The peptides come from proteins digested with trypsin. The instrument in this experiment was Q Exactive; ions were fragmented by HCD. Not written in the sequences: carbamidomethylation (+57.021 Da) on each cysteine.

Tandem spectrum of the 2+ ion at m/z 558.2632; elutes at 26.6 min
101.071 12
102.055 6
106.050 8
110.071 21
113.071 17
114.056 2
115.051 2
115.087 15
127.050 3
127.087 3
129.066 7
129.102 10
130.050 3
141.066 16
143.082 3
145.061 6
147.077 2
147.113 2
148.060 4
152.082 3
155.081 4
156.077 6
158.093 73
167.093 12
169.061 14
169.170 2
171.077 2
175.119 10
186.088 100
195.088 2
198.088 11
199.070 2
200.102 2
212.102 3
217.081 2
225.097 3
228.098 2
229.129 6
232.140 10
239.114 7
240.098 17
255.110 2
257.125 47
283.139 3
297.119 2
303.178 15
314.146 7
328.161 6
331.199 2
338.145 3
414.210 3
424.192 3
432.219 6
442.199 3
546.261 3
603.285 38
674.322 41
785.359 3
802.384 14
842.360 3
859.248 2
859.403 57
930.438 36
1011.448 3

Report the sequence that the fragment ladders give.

Neutral mass 1114.512 Da (precursor m/z 558.2632, 2+).

y series, read from the C-terminus, starting from water plus a proton (19.018):
y1 175.119: +156.101 = R
y2 232.140: +57.021 = G
y3 303.178: +71.038 = A
y4 432.219: +129.041 = E
y5 546.261: +114.042 = N
y6 603.285: +57.024 = G
y7 674.322: +71.037 = A
y8 802.384: +128.062 = Q
y9 859.403: +57.019 = G
y10 930.438: +71.035 = A
Remainder from the last y ion to MH+: 185.08 = possibly A + N, or G + Q (order not shown)

From the N-terminus, the b series, with one proton (1.007) as its origin:
b2 186.088: +185.081 = possibly A + N, or G + Q (order not shown)
b3 257.125: +71.037 = A
b4 314.146: +57.021 = G

The steps fix (185.081 Da)AGQAGNEAGR, where a mass stands for residues that they leave open.

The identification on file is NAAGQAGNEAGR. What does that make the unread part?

185.081: NA, 185.080 by calculation
The whole peptide comes to 1114.512 Da, against 1114.512 measured.

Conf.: 99%
Identified fragments:
* 175.119 = y1
* 232.140 = y2
* 303.178 = y3
* 432.219 = y4
* 546.261 = y5
* 603.285 = y6
* 674.322 = y7
* 802.384 = y8
* 859.403 = y9
* 930.438 = y10
* 186.088 = b2
* 257.125 = b3
* 314.146 = b4
* 414.210 = y4-H2O
* 785.359 = y8-NH3
* 169.061 = b2-NH3
* 239.114 = b3-H2O
* 240.098 = b3-NH3
* 297.119 = b4-NH3
* 424.192 = b5-H2O
* 158.093 = a2
* 229.129 = a3
* 115.087 = AA-CO internal
* 129.066 = AG internal
* 143.082 = AA internal
* 200.102 = QA internal
* 328.161 = AAGQ internal
* 101.071 = imm Q
* 102.055 = imm E